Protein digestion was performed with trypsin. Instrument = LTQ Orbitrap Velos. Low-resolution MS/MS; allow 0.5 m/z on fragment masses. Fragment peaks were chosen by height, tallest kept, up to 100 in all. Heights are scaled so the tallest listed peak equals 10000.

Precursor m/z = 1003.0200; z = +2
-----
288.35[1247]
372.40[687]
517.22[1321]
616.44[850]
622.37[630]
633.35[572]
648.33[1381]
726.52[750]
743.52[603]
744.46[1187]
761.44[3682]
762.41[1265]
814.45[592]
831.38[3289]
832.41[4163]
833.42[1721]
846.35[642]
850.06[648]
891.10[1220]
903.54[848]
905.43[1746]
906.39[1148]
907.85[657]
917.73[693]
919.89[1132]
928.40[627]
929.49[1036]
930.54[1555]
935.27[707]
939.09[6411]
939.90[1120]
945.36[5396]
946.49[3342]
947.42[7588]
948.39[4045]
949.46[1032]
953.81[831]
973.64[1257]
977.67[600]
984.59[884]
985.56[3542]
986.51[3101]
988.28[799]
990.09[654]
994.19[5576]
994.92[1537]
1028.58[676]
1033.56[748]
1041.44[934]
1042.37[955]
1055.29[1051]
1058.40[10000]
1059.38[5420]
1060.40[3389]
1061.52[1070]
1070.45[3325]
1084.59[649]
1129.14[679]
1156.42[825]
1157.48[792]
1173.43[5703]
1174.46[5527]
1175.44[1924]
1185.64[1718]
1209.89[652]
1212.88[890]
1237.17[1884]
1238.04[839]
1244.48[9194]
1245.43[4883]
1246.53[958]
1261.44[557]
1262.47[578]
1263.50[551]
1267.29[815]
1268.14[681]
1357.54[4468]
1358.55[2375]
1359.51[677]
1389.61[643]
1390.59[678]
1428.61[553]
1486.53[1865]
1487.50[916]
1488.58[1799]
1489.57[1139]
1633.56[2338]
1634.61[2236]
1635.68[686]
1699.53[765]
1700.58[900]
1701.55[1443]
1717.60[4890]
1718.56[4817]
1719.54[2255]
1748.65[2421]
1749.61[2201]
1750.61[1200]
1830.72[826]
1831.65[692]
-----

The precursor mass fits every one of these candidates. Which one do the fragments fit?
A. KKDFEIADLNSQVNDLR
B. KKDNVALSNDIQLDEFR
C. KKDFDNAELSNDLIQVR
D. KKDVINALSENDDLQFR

Answer: A (KKDFEIADLNSQVNDLR).

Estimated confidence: almost certain, 99%
Explained peaks: 517.22 [y4+], 648.33 [b5+], 761.44 [b6+], 762.41 [b6+ isotope], 831.38 [y7+], 832.41 [b7+], 833.42 [b7+ isotope], 928.40 [y8-NH3+], 939.09 [y16++], 945.36 [y8+], 946.49 [y8+ isotope], 947.42 [b8+], 948.39 [b8+ isotope], 994.19 [parent-H2O++], 994.92 [parent-NH3++], 1041.44 [y9-NH3+], 1042.37 [b9-H2O+], 1058.40 [y9+], 1059.38 [y9+ isotope], 1156.42 [b10-H2O+ or y10-NH3+], 1173.43 [y10+], 1244.48 [y11+], 1245.43 [y11+ isotope], 1261.44 [b11+], 1357.54 [y12+], 1358.55 [y12+ isotope], 1389.61 [b12+], 1390.59 [b12+ isotope], 1486.53 [y13+], 1487.50 [y13+ isotope], 1488.58 [b13+], 1489.57 [b13+ isotope], 1633.56 [y14+], 1634.61 [y14+ isotope], 1700.58 [b15-NH3+], 1717.60 [b15+], 1718.56 [b15+ isotope], 1748.65 [y15+], 1749.61 [y15+ isotope], 1830.72 [b16+], 1831.65 [b16+ isotope]